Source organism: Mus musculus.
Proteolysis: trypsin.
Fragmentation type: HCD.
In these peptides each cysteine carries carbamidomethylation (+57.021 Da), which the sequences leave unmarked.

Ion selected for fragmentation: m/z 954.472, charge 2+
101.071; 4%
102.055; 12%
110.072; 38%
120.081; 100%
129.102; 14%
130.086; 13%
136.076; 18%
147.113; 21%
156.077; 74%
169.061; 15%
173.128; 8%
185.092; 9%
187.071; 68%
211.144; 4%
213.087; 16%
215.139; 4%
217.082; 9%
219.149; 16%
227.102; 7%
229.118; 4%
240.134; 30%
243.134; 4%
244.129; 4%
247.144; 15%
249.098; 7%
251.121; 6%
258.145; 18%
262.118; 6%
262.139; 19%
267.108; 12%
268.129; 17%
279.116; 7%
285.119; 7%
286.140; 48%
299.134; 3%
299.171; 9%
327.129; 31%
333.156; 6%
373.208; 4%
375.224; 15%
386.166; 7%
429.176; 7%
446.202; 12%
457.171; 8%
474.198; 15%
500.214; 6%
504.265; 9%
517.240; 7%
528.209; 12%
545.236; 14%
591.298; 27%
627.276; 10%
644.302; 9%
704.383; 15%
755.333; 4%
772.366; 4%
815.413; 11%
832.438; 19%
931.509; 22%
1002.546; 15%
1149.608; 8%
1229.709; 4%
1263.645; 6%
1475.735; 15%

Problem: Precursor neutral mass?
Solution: (m/z − 1.00728) × 2 = 1906.929 Da.

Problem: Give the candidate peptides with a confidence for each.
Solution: EGVFPDNFAVQISELDK
Posterior probability: 0.99

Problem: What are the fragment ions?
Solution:
imm F 120.081
b2 187.071
b3 286.140
internal-PDN 327.129
y5 591.298
y8 931.509
y1 147.113
y2 262.139
y7 832.438
a3 258.145
b3-H2O 268.129
internal-PD 213.087
internal-VF-CO 219.149
y9 1002.546
b2-H2O 169.061
internal-VF 247.144
y6 704.383
y3 375.224
internal-FPDN 474.198
y13 1475.735
y1-H2O 129.102
internal-PDNFA 545.236
y1-NH3 130.086
a1 102.055
y7-NH3 815.413
b6-H2O 627.276
internal-SE 217.082
internal-PDNFAV 644.302
internal-AVQ 299.171
internal-PD-CO 185.092
y4 504.265
y10 1149.608
internal-NFA 333.156
internal-NF 262.118
internal-EL-CO 215.139
internal-EL 243.134
y2-H2O 244.129
internal-LD 229.118
imm Q 101.071

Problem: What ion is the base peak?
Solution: Peak at m/z 120.081, assigned imm F: the immonium ion of phenylalanine.

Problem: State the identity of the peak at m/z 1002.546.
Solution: The annotation at m/z 1002.546 is y9, which stands for the last 9 residues (AVQISELDK), charge 1+.

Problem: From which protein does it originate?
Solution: CD2-associated protein (Cd2ap, Q9JLQ0), residues 317 to 333.